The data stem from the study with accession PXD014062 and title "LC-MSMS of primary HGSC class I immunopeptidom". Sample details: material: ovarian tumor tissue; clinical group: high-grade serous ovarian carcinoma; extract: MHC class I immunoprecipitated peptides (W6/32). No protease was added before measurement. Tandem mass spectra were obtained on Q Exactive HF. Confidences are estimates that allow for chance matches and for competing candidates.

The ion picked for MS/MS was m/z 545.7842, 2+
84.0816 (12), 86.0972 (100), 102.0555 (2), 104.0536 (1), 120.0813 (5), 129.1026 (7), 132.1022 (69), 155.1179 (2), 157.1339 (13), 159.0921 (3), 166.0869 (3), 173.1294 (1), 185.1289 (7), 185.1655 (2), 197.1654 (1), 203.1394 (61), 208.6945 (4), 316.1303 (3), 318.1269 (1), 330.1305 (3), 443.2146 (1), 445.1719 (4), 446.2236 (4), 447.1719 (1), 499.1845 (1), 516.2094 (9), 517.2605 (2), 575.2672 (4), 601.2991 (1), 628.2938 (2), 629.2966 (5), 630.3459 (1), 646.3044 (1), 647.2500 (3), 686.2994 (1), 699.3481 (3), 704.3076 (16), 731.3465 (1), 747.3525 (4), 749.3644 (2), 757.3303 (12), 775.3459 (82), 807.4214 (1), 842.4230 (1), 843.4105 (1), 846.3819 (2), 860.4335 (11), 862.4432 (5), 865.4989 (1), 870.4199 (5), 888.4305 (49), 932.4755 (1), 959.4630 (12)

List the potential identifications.
KMWEEAIAL
Probability: 0.99
Could also be: none

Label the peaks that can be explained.
K-NH3 immonium at 84.0816, L/I immonium at 86.0972, E immonium at 102.0555, M immonium at 104.0536, y(1)+ at 132.1022, W immonium at 159.0921, y(2)-H2O+ at 185.1289, y(2)+ at 203.1394, internal WE at 316.1303, internal MW at 318.1269, internal EEA at 330.1305, internal EEAI at 443.2146, internal WEE at 445.1719, b(3)+ at 446.2236, internal MWE at 447.1719, internal WEEA at 516.2094, b(4)+ at 575.2672, b(5)-H2O+ at 686.2994, b(5)+ at 704.3076, a(6)+ at 747.3525, b(6)-H2O+ at 757.3303, b(6)+ at 775.3459, a(7)+ at 860.4335, b(7)-H2O+ at 870.4199, b(7)+ at 888.4305, b(8)+ at 959.4630